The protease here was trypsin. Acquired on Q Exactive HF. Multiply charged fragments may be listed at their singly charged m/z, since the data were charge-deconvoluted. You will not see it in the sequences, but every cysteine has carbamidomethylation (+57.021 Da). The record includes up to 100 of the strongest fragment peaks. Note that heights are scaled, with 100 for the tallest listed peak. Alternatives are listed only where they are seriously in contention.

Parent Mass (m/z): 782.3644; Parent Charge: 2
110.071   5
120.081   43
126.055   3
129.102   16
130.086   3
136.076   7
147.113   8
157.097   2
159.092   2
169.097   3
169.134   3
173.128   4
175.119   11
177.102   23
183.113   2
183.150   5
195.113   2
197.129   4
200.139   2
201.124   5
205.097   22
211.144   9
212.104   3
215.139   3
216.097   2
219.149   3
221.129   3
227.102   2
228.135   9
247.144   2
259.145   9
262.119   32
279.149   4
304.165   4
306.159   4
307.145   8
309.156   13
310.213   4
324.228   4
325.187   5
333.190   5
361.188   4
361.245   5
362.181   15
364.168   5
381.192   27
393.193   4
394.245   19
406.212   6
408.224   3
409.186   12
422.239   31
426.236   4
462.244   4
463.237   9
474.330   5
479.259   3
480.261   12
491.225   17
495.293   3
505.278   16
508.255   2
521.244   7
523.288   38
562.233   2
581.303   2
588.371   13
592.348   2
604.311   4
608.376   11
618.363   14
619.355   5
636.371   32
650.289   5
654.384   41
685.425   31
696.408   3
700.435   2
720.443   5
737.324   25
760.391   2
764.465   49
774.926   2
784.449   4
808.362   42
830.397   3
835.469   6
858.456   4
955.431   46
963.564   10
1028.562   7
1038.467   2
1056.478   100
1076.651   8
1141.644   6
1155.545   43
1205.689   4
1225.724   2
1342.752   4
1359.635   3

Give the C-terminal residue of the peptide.
That is arginine (R).

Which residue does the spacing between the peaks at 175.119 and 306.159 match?
For a gap of 131.040, the match is methionine (M), with residue mass 131.040.

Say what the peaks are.
175.119 y1
306.159 y2
393.193 y3
650.289 y5
737.324 y6
808.362 y7
955.431 y8
1056.478 y9
1155.545 y10
1359.635 y12
205.097 b2
262.119 b3
409.186 b4
508.255 b5
1038.467 y9-H2O
177.102 a2
381.192 a4
480.261 a5
304.165 internal-GFV
120.081 Imm-F

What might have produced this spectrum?
GFGFVTFASEQSMR
Confidence: very strong, 99%
Also possible: -